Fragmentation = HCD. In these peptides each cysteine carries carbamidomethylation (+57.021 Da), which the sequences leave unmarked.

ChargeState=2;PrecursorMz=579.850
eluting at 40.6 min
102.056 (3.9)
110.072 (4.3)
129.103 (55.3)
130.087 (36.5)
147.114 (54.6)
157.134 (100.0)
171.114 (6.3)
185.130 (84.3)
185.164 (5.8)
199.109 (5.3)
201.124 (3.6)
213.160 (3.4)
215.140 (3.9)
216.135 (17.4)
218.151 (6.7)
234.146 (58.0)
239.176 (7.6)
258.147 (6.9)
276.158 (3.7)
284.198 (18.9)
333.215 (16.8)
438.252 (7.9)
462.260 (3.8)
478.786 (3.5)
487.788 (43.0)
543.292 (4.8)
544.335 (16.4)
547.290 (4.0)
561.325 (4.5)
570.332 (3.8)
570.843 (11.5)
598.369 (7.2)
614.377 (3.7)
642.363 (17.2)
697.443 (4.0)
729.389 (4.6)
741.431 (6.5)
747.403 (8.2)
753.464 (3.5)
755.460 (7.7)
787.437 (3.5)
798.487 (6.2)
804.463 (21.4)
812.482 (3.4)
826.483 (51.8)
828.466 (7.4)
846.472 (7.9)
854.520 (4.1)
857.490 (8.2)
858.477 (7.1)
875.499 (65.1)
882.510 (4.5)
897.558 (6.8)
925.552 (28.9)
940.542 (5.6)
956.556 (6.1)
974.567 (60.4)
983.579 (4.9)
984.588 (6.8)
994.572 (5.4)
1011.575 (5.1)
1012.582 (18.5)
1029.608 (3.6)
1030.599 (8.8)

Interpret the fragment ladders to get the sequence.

The precursor appears at m/z 579.850 with charge 2+; its neutral mass is 1157.685 Da.

We read the y series from the C-terminus, starting from water plus a proton (19.018):
y1 147.114: +128.096 = K
y2 234.146: +87.032 = S
y3 333.215: +99.069 = V
y4 462.260: +129.045 = E
y5 561.325: +99.065 = V
y7 804.463: +243.138 = a gap that may be D + K, or R + S (this step gives no order)
y8 875.499: +71.036 = A
y9 974.567: +99.068 = V
The gap from the last y ion to the whole peptide (MH+) is 184.13, which corresponds to a gap that may be A + L/I (this step gives no order)

b fragments, read from the N-terminus, starting with one proton (1.007):
b2 185.130: +184.123 = a gap that may be A + L/I (this step gives no order)
b3 284.198: +99.068 = V
b(n) 598.369: +314.171 = a gap that may be K + W (this step gives no order)
b(n) 697.443: +99.074 = V
b(n) 826.483: +129.040 = E
b(n) 925.552: +99.069 = V
b(n) 1012.582: +87.030 = S
From the last b ion to the whole peptide (MH+ - H2O): 128.10 = K

Reading, N- to C-terminus: [184.123 Da]VA[243.138 Da]VEVSK (unresolved stretches are given as masses).

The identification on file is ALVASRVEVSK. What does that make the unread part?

The gap of 184.123 is AL, calculated 184.121.
The gap of 243.138 is SR, calculated 243.133.
Total: 1157.677 Da calculated, 1157.685 Da from the precursor.

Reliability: confident
Peak assignments: 147.11 -> y(1) +K; 234.15 -> y(2) +S; 333.22 -> y(3) +V; 462.26 -> y(4) +E; 561.33 -> y(5) +V; 804.46 -> y(7) +SR; 875.50 -> y(8) +A; 438.25 -> y(8)++; 974.57 -> y(9) +V; 487.79 -> y(9)++; 544.34 -> y(10)++ +L; 185.13 -> b(2) +AL; 284.20 -> b(3) +V; 598.37 -> b(6) +ASR; 697.44 -> b(7) +V; 826.48 -> b(8) +E; 925.55 -> b(9) +V; 1012.58 -> b(10) +S; 129.10 -> y(1)-H2O; 130.09 -> y(1)-NH3; 216.14 -> y(2)-H2O; 787.44 -> y(7)-NH3; 857.49 -> y(8)-H2O; 858.48 -> y(8)-NH3; 956.56 -> y(9)-H2O; 478.79 -> y(9)-H2O++; 994.57 -> b(10)-H2O; 157.13 -> a(2); 798.49 -> a(8); 897.56 -> a(9); 984.59 -> a(10); 570.84 -> precursor-H2O++; 171.11 -> VA internal; 185.16 -> LV-CO internal; 213.16 -> LV internal; 258.15 -> VAS internal; 102.06 -> immonium E